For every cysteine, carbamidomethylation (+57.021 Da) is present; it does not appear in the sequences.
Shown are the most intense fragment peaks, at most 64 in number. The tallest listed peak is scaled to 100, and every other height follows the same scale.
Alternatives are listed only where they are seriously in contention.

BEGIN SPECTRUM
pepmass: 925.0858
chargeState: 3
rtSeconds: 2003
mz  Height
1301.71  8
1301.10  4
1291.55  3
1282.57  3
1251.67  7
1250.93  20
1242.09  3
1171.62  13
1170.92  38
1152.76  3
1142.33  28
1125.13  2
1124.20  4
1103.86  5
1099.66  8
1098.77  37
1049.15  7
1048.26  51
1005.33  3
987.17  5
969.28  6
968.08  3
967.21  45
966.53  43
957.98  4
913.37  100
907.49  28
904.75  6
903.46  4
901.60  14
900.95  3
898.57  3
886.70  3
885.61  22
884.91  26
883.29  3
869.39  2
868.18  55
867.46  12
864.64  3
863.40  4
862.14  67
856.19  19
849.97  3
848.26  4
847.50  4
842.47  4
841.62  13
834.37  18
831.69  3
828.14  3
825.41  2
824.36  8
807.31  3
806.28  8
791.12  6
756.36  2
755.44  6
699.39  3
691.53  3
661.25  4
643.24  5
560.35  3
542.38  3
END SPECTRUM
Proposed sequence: ATTCGSTYYSTAQVNAAANAACQHVR
Estimated probability: 0.99
Alternative assignments: none
Explained intensity: 49%; Cleavages seen: 14 of 25; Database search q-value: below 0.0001; Organism: Verticillium longisporum; Observed mass: 2772.236 Da; Order taken from the database: A1-T2, S10-T11, N15-N19, C22-R26
Assigned peaks: 868.18 (y24^3) | 1048.26 (y19^2) | 967.21 (b19^2) | 966.53 (y18^2) | 1170.92 (y22^2) | 1098.77 (y20^2) | 1142.33 (y21^2) | 884.91 (y17^2) | 1250.93 (y23^2 or b24^2) | 834.37 (y23^3) | 841.62 (y16^2 or y7) | 824.36 (b8-H2O or y7-NH3) | 791.12 (y15^2) | 755.44 (y14^2) | 661.25 (b7-H2O) | 1301.10 (y24^2) | 699.39 (y5) | 691.53 (y13^2) | 1005.33 (b9) | 1282.57 (y12)

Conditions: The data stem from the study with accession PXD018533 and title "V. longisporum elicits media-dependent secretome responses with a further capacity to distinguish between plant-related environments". Derived from Verticillium longisporum. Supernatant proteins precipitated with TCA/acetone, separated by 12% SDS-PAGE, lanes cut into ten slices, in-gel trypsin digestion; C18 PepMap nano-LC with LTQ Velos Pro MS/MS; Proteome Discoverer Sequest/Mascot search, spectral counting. The sample: strain: Vl43; material: culture supernatant (exoproteome); medium: simulated xylem medium; time: 4 days in test medium after 4 days pre-culture. The proteins had been digested by trypsin. Peptides were fragmented with CID and the spectra were recorded on LTQ Orbitrap Velos. Fragment masses are of low resolution, good to about 0.5 m/z.